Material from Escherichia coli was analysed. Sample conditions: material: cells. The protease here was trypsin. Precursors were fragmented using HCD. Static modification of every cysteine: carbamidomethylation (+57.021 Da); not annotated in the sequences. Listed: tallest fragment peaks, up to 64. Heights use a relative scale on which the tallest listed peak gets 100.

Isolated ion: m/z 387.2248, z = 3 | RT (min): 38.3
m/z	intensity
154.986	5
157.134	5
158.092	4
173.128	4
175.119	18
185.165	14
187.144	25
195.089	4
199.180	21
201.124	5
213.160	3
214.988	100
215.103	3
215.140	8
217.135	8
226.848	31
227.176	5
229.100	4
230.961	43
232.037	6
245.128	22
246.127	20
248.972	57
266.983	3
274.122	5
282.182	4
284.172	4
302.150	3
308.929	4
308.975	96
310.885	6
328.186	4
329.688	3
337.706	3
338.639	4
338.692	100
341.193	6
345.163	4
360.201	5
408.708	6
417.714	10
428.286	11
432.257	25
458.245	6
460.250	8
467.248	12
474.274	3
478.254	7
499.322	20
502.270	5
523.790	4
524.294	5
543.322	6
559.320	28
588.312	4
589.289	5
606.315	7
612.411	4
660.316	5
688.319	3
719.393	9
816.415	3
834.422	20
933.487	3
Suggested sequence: LLVDIQHGHK (probable)
Modifications: none | Chemical formula: C52H86N16O14 | Calculated monoisotopic mass: 1158.6509 Da | Bond coverage: 8 of 9 | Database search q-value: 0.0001 | Protein match: Ribosomal RNA large subunit methyltransferase I (rlmI, Q8XD85) | Location: 192-201 | Neutral mass: 1158.653 Da
Explained peaks:
m/z 284.172: y2
m/z 341.193: y3
m/z 478.254: y4
m/z 606.315: y5
m/z 719.393: y6
m/z 360.201: y6(2+)
m/z 834.422: y7
m/z 417.714: y7(2+)
m/z 933.487: y8
m/z 467.248: y8(2+)
m/z 523.790: y9(2+)
m/z 227.176: b2
m/z 589.289: y5-17
m/z 816.415: y7-18
m/z 408.708: y7-18(2+)
m/z 458.245: y8-18(2+)
m/z 199.180: a2